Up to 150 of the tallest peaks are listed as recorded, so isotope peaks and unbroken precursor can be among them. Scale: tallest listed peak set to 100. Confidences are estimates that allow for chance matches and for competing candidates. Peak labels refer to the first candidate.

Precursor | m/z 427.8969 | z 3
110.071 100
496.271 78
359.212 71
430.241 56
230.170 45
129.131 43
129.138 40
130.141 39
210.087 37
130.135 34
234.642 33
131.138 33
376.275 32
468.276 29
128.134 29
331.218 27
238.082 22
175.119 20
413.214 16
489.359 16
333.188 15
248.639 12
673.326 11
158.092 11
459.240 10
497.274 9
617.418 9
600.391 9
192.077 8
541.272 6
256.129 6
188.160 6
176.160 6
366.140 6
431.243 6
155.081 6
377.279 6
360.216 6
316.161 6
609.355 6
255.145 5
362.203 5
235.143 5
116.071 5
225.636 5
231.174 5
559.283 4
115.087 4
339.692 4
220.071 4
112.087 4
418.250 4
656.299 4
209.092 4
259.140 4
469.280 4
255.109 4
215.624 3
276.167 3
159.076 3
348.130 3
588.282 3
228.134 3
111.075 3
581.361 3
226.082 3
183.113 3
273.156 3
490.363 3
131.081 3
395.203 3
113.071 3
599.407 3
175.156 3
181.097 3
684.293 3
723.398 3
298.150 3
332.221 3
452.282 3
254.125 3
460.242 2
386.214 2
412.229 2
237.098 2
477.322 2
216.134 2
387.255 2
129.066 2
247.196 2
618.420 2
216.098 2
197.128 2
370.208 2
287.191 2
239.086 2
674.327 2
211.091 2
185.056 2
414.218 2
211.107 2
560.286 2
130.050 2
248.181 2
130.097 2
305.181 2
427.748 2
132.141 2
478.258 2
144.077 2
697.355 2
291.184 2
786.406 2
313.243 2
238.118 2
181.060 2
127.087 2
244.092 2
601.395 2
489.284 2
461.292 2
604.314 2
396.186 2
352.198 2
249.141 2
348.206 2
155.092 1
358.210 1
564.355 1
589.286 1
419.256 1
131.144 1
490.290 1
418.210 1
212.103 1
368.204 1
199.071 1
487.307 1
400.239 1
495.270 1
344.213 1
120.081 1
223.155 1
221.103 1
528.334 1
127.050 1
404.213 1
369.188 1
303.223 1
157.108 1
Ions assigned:
y1 +R	175.12
y2 +T	276.17
y3 +G	333.19
y4 +P	430.24
y4²⁺	215.62
y5 +E	559.28
y6 +N	673.33
y7 +L	786.41
b1 +[TMT6plex]-E	359.21
b2 +H	496.27
b2²⁺	248.64
b3 +L	609.36
b3²⁺	305.18
b4 +N	723.40
b4²⁺	362.20
y1-H2O	157.11
y1-NH3	158.09
y2-NH3	259.14
y3-NH3	316.16
y4-H2O	412.23
y4-NH3	413.21
y5-H2O	541.27
y6-NH3	656.30
b2-H2O	478.26
b5-NH3²⁺	418.21
a1	331.22
a2	468.28
a3	581.36
int PG-CO	127.09
int GT-CO	131.08
int PG	155.08
int GT	159.08
int NE-CO	216.10
int NE-H2O	226.08
int LN	228.13
int PGT-H2O	238.12
int NE	244.09
int PGT	256.13
imm. H	110.07
imm. R-NH3	112.09
intact tag	230.17
tag reporter	128.13
tag reporter	129.13
tag reporter	129.14
tag reporter	130.14
tag reporter	130.14
tag reporter	131.14
tag reporter	131.14
imm. H iso1	111.08
tag reporter iso1	132.14
intact tag iso1	231.17
b2²⁺ iso1	249.14
a1 iso1	332.22
b1 iso1	360.22
y4-NH3 iso1	414.22
y4 iso1	431.24
a2 iso1	469.28
b2 iso1	497.27
y5 iso1	560.29
y6 iso1	674.33
Ranked matches:
* [TMT6plex]-EHLNEPGTR, probability 99%
Calculated mass: 1280.6676 Da
Precursor mass error: +1.0 ppm
Explained intensity: 69%
Bond coverage: 8 of 8
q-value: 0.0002
Organism: Homo sapiens

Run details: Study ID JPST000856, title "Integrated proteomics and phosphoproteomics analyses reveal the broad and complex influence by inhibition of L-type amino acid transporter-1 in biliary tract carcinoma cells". Organism(s): Homo sapiens. Conditions of this sample: strain: KKU-213; material: biliary tract cancer cells; extract: whole proteome. The proteins underwent trypsin digestion. The spectra were recorded on Q Exactive.